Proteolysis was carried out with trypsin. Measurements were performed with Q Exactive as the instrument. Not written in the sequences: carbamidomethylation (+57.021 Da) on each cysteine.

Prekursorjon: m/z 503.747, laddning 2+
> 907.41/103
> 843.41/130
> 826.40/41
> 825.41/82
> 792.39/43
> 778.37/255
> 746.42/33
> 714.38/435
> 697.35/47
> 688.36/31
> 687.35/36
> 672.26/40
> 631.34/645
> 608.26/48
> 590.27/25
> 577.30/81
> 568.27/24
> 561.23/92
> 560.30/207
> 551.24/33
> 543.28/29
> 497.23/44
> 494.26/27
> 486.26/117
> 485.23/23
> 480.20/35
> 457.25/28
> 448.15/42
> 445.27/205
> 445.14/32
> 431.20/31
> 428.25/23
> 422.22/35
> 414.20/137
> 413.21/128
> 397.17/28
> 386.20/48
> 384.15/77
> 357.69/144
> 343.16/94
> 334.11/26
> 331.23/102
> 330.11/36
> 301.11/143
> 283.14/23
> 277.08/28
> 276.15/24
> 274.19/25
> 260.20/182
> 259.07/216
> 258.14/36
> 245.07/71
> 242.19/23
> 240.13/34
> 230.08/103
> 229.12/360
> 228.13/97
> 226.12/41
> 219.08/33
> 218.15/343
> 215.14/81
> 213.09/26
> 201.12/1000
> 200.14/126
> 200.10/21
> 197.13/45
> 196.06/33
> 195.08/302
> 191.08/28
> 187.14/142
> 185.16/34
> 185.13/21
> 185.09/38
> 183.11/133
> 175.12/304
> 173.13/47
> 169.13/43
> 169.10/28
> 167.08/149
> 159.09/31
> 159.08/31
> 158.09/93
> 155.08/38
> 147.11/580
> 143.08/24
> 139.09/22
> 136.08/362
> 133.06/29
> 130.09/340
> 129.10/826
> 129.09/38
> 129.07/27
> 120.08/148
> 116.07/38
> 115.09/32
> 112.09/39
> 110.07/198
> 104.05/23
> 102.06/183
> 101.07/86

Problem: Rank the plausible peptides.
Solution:
1. VEM[Oxidation]ADNLAK	0.99

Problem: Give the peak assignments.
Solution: [(147.11, "y1"), (218.15, "y2"), (331.23, "y3"), (445.27, "y4"), (560.30, "y5"), (631.34, "y6"), (778.37, "y7"), (907.41, "y8"), (229.12, "b2"), (129.10, "y1-H2O"), (130.09, "y1-NH3"), (200.14, "y2-H2O"), (428.25, "y4-NH3"), (543.28, "y5-NH3"), (714.38, "y7-CH4SO"), (201.12, "a2"), (301.11, "internal ADN"), (334.11, "internal M[Oxidation]AD"), (343.16, "internal DNL"), (414.20, "internal ADNL"), (448.15, "internal M[Oxidation]ADN"), (102.06, "E immonium"), (104.05, "M immonium")]

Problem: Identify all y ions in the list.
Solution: y1, y2, y3, y4, y5, y6, y7 and y8.

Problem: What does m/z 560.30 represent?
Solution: m/z 560.30 is identified as y5, representing the last 5 residues (DNLAK), charge 1+.